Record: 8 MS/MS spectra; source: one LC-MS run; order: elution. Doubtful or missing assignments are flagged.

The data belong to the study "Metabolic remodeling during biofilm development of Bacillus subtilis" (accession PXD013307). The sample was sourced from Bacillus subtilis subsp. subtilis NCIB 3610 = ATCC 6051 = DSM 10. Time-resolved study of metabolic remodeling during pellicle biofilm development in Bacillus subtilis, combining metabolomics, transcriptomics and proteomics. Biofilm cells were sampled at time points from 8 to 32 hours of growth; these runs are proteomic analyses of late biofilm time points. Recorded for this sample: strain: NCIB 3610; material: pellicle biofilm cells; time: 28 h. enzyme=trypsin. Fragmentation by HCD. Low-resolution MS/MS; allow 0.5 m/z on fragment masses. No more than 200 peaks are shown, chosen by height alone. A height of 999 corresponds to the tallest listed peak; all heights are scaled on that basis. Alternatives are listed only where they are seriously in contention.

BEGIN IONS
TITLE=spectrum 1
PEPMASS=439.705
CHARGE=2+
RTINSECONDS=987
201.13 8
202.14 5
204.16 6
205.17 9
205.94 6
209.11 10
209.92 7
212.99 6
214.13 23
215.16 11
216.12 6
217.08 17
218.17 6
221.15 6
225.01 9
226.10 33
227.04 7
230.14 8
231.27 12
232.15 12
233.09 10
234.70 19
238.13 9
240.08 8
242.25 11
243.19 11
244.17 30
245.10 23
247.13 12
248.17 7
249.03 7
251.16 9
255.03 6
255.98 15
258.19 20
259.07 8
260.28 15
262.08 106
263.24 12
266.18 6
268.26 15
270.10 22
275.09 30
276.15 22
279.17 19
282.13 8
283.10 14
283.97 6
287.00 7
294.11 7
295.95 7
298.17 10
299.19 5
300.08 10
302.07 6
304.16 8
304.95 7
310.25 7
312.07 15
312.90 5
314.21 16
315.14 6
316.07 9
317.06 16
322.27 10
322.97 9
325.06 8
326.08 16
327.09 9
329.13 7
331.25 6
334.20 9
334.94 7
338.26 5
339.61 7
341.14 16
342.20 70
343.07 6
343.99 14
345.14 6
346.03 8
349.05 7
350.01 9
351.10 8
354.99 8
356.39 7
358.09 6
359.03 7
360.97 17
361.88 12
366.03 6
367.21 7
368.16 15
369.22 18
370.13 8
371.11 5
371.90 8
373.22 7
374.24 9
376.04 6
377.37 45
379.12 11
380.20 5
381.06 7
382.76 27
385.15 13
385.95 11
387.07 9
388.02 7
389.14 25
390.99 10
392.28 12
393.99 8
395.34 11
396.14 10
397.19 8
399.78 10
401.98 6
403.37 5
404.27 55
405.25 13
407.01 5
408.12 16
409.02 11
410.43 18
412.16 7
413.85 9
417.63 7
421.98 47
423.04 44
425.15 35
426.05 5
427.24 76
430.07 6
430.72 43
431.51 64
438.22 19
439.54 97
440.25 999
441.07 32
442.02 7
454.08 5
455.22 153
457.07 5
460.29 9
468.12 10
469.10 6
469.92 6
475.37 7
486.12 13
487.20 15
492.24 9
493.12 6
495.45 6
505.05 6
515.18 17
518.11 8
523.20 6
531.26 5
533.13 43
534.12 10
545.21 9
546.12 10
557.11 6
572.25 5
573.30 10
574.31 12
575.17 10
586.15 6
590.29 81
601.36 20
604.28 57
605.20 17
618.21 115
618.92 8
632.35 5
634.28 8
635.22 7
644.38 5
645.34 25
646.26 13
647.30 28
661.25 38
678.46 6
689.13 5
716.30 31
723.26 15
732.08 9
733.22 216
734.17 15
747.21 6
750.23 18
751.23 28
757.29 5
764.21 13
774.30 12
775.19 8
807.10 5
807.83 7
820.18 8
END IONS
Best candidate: NC(cam)AESGIK
Confidence: very likely
Lower-ranked matches: none close
Residues whose order the peaks leave open: S5-K8
Ions assigned:
- 275.09: b2+
- 382.76: y7++
- 404.27: y4+
- 405.25: y4+ 13C
- 430.72: p-H2O++
- 533.13: y5+
- 534.12: y5+ 13C
- 604.28: y6+
- 605.20: y6+ 13C

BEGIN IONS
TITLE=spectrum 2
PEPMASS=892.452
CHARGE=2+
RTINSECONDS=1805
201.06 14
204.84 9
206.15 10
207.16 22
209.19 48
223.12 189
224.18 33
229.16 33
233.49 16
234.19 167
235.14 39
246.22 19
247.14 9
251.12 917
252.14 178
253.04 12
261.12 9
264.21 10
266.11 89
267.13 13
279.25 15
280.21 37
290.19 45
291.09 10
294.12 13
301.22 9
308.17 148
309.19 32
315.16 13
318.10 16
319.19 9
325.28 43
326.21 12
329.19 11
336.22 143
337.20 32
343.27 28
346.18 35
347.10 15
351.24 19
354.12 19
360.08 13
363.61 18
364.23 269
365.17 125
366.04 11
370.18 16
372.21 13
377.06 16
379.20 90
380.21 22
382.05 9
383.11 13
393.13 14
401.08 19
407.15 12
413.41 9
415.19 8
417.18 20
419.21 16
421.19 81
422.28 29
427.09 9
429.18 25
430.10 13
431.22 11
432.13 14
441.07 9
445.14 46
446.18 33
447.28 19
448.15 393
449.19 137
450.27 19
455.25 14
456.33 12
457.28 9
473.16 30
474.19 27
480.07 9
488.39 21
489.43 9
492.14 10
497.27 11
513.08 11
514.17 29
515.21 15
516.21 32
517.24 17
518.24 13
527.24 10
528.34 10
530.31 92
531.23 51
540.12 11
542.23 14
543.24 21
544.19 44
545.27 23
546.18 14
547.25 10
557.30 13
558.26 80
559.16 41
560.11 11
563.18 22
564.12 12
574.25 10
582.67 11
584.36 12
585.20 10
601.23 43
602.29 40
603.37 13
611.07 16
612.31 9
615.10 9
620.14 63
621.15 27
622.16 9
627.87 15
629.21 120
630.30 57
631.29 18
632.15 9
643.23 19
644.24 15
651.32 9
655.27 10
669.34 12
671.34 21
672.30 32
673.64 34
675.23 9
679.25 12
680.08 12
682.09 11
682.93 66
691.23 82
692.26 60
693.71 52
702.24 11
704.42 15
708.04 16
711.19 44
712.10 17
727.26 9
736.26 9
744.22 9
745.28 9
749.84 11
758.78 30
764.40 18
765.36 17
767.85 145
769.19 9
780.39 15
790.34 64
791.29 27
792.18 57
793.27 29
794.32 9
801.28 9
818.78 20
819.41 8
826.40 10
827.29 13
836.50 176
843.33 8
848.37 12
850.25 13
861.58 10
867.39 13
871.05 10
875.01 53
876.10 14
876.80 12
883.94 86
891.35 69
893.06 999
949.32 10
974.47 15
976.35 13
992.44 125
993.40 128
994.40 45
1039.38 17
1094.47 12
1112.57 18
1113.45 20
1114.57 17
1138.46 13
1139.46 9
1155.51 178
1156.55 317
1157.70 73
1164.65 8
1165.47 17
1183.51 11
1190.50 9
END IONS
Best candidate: LHIGHAYTTVAGDAMAR
Confidence: near certain
Lower-ranked matches: none close
Residues whose order the peaks leave open: L1-H2, A14-M15, A16-R17
Ions assigned:
- 223.12: a2+
- 229.16: y2-NH3+
- 246.22: y2+
- 251.12: b2+
- 336.22: a3+
- 346.18: b3-H2O+
- 364.23: b3+
- 421.19: b4+
- 422.28: b4+ 13C
- 448.15: y4+
- 449.19: y4+ 13C
- 530.31: a5+
- 558.26: b5+
- 563.18: y5+
- 601.23: a6+
- 620.14: y6+
- 621.15: y6+ 13C
- 629.21: b6+
- 630.30: b6+ 13C
- 691.23: y7+
- 767.85: y15++
- 790.34: y8+
- 791.29: y8+ 13C
- 992.44: y10+
- 1155.51: y11+

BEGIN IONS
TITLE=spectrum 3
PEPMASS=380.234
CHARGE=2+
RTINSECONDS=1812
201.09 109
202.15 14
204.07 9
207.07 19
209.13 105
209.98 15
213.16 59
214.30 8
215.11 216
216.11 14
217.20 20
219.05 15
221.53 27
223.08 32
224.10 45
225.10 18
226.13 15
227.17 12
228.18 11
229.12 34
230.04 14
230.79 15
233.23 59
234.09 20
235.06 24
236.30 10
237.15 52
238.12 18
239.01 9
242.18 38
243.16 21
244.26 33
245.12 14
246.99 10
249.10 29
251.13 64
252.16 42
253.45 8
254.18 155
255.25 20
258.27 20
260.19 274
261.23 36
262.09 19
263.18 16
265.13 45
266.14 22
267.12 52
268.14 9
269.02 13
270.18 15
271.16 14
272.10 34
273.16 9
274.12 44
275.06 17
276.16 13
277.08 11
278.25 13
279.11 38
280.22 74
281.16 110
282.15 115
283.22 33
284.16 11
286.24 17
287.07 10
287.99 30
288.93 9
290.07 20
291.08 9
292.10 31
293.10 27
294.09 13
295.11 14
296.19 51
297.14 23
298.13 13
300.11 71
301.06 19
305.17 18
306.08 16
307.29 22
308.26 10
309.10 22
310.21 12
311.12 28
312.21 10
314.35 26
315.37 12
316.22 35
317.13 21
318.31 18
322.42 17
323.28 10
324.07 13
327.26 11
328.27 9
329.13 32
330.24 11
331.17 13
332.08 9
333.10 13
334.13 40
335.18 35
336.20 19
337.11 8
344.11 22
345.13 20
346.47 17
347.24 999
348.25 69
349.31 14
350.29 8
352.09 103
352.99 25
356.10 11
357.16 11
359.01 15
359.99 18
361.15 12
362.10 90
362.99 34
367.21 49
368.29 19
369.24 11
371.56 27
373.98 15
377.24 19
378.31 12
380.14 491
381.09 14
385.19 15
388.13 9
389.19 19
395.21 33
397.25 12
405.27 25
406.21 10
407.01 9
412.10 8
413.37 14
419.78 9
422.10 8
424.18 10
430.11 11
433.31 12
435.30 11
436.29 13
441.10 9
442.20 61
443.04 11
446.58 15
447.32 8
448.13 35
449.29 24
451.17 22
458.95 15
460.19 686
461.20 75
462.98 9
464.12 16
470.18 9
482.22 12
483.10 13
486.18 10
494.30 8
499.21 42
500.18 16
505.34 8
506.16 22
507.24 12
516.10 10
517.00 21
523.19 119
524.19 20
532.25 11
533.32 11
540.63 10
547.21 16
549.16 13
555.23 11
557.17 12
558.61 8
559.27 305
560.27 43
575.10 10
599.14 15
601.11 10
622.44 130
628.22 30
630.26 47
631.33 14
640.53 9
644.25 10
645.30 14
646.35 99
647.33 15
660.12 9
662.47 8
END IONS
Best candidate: EAVISLK
Confidence: likely
Lower-ranked matches: none close
Ions assigned:
- 201.09: b2+
- 260.19: y2+
- 272.10: a3+
- 282.15: b3-H2O+
- 300.11: b3+
- 347.24: y3+
- 395.21: b4-H2O+
- 460.19: y4+
- 461.20: y4+ 13C
- 559.27: y5+
- 560.27: y5+ 13C

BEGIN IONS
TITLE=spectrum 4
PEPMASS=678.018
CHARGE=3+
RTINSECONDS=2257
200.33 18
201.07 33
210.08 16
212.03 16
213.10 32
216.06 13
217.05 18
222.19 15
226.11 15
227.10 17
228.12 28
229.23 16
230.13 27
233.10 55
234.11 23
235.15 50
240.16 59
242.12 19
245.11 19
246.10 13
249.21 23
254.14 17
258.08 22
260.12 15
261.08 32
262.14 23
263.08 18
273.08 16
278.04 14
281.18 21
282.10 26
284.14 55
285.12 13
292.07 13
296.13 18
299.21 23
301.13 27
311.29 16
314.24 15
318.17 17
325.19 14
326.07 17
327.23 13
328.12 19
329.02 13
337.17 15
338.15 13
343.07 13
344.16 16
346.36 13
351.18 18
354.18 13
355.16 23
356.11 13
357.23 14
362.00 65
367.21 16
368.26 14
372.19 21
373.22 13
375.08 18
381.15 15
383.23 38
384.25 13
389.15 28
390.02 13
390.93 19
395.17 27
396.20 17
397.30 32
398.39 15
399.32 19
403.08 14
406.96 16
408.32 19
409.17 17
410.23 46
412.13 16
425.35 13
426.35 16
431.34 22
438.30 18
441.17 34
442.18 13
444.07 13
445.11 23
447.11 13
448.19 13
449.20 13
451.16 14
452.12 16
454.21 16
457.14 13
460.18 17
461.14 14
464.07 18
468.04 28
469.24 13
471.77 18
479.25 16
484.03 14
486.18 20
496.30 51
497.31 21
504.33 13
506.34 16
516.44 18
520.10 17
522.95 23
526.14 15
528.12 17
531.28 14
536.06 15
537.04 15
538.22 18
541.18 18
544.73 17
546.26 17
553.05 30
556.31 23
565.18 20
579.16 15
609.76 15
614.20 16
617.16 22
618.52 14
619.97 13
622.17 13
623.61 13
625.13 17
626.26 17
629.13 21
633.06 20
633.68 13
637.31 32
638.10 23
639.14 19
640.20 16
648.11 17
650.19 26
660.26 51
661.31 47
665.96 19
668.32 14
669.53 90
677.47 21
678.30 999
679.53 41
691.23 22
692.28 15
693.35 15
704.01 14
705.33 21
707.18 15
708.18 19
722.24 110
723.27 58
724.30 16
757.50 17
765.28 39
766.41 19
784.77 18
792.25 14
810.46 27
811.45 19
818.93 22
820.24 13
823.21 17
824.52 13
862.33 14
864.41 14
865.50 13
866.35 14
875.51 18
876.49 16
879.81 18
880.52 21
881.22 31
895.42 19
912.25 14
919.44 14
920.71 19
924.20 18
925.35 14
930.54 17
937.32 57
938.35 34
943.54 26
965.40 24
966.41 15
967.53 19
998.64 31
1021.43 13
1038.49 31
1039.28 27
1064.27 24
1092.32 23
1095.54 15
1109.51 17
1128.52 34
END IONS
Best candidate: EKPDAVLGLATGGTPEGTYR
Confidence: near certain
Lower-ranked matches: none close
Residues whose order the peaks leave open: E1-K2, D4-A5, V6-L9, G17-R20
Ions assigned:
- 258.08: b2+
- 355.16: b3+
- 496.30: y4+
- 497.31: y4+ 13C
- 541.18: b5+
- 625.13: y5+
- 722.24: y6+
- 723.27: y6+ 13C
- 823.21: y7+
- 937.32: y9+
- 938.35: y9+ 13C
- 1038.49: y10+
- 1095.54: b11+
- 1109.51: y11+

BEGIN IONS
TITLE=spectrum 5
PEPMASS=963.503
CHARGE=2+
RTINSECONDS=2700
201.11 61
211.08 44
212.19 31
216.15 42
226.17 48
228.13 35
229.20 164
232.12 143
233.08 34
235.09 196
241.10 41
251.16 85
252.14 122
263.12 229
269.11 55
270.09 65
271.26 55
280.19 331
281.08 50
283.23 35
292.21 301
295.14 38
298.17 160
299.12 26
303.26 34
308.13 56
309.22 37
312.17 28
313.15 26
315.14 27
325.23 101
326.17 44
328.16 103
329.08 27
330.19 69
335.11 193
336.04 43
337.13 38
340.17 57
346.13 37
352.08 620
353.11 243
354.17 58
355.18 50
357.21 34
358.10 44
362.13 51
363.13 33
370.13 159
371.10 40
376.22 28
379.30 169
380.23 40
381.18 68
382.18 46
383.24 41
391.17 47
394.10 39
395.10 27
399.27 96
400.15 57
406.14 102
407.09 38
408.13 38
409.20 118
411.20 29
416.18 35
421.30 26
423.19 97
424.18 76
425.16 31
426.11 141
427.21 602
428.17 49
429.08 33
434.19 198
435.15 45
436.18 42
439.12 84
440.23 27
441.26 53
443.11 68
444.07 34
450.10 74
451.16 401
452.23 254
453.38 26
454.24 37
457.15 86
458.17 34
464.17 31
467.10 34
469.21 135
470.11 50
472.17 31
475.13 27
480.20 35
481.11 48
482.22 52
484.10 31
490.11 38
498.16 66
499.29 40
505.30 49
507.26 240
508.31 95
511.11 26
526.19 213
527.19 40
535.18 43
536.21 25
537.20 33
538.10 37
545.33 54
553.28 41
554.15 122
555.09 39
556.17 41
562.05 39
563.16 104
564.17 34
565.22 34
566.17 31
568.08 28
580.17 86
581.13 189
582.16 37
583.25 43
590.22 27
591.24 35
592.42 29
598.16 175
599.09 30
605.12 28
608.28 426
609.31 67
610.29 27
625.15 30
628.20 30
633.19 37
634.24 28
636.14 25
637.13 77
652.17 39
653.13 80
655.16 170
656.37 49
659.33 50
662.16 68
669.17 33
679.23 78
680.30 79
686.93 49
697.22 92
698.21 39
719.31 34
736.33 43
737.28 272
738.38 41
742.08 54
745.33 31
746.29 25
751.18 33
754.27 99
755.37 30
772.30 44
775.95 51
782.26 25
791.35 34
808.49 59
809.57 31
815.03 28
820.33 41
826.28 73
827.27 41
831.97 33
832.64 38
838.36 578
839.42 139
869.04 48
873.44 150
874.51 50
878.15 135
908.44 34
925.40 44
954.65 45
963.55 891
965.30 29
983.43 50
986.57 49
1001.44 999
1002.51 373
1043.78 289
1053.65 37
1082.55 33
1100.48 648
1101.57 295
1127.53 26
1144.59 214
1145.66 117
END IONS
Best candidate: DFYQVETGITLNEIKR
Confidence: very likely
Lower-ranked matches: none close
Residues whose order the peaks leave open: D1-F2, V5-E6, T10-L11, E13-I14, K15-R16
Ions assigned:
- 235.09: a2+
- 263.12: b2+
- 303.26: y2+
- 399.27: y3-NH3+
- 426.11: b3+
- 526.19: a4+
- 537.20: b4-NH3+
- 545.33: y4+
- 554.15: b4+
- 555.09: b4+ 13C
- 659.33: y5+
- 754.27: a6+
- 782.26: b6+
- 873.44: y7+
- 874.51: y7+ 13C
- 986.57: y8+
- 1043.78: y9+
- 1144.59: y10+
- 1145.66: y10+ 13C

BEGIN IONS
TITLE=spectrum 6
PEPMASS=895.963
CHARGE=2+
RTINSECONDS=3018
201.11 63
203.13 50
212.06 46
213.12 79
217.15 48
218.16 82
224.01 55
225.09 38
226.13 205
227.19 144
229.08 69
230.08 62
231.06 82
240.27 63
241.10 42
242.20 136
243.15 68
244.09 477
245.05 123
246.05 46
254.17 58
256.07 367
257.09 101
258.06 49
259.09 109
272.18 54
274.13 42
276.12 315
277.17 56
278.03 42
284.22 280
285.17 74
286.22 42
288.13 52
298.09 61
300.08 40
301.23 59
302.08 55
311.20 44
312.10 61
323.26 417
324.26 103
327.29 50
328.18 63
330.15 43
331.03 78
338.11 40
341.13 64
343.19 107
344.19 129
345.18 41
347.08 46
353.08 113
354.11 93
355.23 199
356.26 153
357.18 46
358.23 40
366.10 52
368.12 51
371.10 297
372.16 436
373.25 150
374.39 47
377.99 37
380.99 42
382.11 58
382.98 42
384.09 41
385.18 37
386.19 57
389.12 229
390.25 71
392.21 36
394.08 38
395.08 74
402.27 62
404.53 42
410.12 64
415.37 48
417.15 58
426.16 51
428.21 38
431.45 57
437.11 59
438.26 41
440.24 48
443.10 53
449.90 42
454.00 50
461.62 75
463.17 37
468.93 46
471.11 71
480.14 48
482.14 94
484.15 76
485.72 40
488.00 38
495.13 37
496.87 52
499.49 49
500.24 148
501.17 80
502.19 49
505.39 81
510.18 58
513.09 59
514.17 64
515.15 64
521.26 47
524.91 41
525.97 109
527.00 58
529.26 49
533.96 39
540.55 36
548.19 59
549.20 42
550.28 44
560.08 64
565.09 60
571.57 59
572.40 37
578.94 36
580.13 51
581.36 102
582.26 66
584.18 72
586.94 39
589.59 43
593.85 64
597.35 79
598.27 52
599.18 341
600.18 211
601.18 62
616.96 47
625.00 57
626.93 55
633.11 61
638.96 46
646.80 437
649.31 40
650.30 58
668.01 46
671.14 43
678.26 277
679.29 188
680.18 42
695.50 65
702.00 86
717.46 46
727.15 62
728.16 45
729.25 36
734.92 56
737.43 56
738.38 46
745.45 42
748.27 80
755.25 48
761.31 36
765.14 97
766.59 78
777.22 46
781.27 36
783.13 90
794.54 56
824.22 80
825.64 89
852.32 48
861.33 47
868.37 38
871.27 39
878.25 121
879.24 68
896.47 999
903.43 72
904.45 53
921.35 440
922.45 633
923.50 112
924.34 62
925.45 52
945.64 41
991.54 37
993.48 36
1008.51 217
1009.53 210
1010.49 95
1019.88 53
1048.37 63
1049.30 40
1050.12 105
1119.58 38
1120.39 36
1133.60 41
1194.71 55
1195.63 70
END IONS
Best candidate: (pyro)-QLFQPWSPPKPEEPK
Confidence: near certain
Lower-ranked matches: none close
Residues whose order the peaks leave open: Q1-F3, P8-K10, P14-K15
Ions assigned:
- 226.13: y2-H2O+
- 244.09: y2+
- 344.19: a3+
- 355.23: b3-NH3+ or y3-H2O+
- 372.16: b3+
- 482.14: b4-H2O+
- 500.24: b4+
- 502.19: y4+
- 597.35: b5+
- 599.18: y5+
- 646.80: y11++
- 852.32: b7-H2O+
- 903.43: y8-H2O+
- 921.35: y8+
- 1008.51: y9+
- 1194.71: y10+

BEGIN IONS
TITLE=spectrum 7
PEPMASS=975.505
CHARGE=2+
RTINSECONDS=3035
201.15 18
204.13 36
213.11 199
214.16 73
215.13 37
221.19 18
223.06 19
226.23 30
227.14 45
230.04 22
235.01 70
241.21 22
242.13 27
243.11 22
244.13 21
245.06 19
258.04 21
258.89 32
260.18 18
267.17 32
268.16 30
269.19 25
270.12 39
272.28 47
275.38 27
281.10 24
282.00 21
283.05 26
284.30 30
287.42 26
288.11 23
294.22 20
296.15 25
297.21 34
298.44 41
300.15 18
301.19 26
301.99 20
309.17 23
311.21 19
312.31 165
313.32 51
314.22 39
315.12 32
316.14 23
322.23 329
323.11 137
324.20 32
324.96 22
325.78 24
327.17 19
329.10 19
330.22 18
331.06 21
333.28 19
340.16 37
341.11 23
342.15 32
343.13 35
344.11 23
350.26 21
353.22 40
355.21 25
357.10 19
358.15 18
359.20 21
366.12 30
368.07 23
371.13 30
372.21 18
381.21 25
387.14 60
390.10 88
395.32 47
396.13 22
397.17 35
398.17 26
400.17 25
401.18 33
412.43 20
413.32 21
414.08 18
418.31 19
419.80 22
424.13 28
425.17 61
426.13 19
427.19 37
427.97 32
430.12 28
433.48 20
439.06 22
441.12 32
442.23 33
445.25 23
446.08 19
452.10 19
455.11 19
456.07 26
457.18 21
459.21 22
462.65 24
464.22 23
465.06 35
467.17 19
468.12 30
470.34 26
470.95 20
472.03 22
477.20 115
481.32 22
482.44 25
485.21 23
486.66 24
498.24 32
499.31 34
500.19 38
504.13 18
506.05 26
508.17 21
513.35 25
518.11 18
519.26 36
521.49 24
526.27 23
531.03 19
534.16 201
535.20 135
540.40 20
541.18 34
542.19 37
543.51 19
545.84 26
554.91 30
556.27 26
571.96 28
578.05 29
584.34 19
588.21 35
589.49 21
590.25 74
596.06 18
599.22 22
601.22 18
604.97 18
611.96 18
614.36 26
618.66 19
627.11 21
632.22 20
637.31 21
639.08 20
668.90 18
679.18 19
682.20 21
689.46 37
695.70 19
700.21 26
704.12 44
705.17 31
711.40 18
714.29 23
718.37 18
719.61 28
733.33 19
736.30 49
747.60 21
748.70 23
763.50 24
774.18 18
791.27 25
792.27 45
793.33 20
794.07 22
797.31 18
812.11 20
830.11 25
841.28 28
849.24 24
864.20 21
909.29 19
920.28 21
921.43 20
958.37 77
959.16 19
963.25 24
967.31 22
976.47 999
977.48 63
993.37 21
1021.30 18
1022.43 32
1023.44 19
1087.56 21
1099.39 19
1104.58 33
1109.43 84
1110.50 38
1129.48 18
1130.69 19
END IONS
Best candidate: IVVLTGAGMSTESGIPDFR
Confidence: very likely
Lower-ranked matches: none close
Residues whose order the peaks leave open: I1-V2, G6-G8, S10-T11, S13-I15, P16-D17, F18-R19
Ions assigned:
- 213.11: b2+
- 284.30: a3+
- 294.22: b3-H2O+
- 312.31: b3+
- 322.23: y2+
- 397.17: a4+
- 425.17: b4+
- 426.13: b4+ 13C
- 498.24: a5+
- 526.27: b5+
- 534.16: y4+
- 554.91: y10++
- 711.40: b8+
- 791.27: y7+
- 920.28: y8+

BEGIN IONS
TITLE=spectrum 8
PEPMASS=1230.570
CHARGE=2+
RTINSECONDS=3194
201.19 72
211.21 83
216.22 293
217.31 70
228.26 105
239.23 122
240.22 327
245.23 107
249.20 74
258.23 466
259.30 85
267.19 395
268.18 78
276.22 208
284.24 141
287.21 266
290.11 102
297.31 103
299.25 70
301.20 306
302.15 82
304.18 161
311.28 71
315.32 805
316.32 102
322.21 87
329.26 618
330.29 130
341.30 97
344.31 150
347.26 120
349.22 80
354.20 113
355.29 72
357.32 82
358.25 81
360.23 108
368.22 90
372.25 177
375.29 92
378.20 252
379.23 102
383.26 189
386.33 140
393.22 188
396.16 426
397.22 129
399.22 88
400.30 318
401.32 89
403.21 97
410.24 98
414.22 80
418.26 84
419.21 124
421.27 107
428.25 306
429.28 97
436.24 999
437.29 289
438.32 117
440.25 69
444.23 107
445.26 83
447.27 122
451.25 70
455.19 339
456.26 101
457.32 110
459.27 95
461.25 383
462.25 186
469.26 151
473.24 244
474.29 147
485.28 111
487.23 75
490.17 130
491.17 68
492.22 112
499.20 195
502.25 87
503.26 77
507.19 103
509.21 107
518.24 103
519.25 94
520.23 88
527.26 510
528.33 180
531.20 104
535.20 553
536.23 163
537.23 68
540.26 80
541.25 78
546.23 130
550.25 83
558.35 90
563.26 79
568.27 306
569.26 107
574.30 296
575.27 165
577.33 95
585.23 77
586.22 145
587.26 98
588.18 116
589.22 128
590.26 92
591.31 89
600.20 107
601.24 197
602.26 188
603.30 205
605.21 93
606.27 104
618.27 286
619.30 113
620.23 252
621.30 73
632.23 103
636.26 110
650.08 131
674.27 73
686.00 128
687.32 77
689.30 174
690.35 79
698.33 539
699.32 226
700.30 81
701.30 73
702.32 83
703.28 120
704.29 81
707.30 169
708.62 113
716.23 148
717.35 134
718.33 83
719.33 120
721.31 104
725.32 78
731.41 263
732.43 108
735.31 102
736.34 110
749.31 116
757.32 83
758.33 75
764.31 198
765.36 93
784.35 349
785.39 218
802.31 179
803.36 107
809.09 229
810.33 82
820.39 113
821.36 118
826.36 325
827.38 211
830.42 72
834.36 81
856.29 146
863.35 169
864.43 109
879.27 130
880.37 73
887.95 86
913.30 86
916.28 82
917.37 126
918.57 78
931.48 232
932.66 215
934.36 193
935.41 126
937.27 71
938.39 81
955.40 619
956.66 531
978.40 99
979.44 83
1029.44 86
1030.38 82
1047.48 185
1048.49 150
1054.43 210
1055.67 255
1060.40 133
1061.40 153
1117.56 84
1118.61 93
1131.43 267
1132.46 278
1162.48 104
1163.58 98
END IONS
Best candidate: HEEMPTMGFAPDADFPIINAEK
Confidence: near certain
Lower-ranked matches: none close
Residues whose order the peaks leave open: H1-E2, P5-T6, P11-D12, A13-D14, E21-K22
Ions assigned:
- 249.20: b2-H2O+
- 267.19: b2+
- 276.22: y2+
- 347.26: y3+
- 368.22: a3+
- 378.20: b3-H2O+
- 396.16: b3+
- 397.22: b3+ 13C
- 461.25: y4+
- 499.20: a4+
- 509.21: b4-H2O+
- 527.26: b4+
- 528.33: b4+ 13C
- 574.30: y5+
- 606.27: b5-H2O+
- 687.32: y6+
- 707.30: b6-H2O+
- 725.32: b6+
- 784.35: y7+
- 785.39: y7+ 13C
- 856.29: b7+
- 913.30: b8+
- 931.48: y8+
- 1060.40: b9+
- 1117.56: y10+
- 1131.43: b10+